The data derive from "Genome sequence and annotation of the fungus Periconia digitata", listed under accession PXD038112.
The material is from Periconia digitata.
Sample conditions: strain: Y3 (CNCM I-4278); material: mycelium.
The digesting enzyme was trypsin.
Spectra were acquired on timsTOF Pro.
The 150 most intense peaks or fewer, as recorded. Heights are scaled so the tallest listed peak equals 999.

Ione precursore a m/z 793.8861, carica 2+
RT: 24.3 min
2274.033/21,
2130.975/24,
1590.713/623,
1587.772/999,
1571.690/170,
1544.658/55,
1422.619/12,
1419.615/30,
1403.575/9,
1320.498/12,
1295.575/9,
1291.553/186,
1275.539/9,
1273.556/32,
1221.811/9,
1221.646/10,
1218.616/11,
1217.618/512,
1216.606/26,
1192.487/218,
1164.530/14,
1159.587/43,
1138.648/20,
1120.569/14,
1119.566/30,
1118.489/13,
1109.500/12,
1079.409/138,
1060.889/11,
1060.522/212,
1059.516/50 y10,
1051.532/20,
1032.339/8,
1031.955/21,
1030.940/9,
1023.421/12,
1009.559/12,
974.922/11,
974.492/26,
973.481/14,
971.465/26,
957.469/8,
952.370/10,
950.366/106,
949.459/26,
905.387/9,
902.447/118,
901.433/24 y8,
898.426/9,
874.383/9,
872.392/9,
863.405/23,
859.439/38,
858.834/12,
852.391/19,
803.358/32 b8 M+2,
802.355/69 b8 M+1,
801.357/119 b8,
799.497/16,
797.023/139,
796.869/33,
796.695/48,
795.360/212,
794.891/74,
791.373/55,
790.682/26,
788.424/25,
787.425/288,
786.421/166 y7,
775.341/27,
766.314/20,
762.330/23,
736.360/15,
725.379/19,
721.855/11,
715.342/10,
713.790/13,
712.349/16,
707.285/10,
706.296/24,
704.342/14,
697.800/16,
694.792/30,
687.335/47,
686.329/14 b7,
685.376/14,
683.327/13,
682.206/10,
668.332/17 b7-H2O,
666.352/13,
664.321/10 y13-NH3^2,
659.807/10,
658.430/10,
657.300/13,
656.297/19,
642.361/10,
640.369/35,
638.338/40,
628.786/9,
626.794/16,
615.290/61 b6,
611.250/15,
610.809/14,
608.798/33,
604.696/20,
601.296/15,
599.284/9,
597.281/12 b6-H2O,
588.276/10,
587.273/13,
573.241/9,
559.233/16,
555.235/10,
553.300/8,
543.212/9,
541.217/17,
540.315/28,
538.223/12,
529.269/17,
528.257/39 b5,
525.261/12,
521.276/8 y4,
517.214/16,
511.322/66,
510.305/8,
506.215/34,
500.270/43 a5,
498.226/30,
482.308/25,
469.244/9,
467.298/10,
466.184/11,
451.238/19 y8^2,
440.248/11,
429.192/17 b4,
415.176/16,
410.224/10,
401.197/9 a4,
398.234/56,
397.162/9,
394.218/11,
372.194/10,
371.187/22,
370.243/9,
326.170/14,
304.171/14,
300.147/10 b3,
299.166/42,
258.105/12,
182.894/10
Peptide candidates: {"LEGEVSADPPAAFQR": "90%"}
Calculated monoisotopic mass: 1585.7736 Da; Error: -10.1 ppm; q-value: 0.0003; Residues the ladder does not order: L1-G3, P9-A11, A12-R15